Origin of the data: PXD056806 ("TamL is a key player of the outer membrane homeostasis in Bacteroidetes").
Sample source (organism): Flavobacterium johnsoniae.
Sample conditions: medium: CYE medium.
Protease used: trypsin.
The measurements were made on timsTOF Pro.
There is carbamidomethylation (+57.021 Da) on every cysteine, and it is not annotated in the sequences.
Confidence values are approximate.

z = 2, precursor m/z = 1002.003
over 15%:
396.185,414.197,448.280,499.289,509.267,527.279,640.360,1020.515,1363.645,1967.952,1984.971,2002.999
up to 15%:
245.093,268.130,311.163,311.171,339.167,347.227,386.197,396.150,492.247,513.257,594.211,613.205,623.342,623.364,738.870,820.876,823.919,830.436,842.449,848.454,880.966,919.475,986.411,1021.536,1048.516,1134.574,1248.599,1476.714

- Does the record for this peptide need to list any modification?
  No, none.

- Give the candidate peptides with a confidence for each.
  ENLGILDNNTADDAVTTVK (prob. 99%)

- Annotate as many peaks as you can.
  2002.999 is parent, 414.197 is b4, 396.185 is b4-H2O, 1020.515 is y10, 509.267 is b5-H2O, 448.280 is y4, 527.279 is b5, 1363.645 is y13, 499.289 is a5, 640.360 is b6, 339.167 is b3-H2O, 1476.714 is y14, 1134.574 is y11, 919.475 is y9, 1248.599 is y12, 623.342 is b6-NH3, 347.227 is y3, 738.870 is y14++, 830.436 is y8-H2O, 823.919 is y16++

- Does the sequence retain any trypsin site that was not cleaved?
  Missed sites: 0.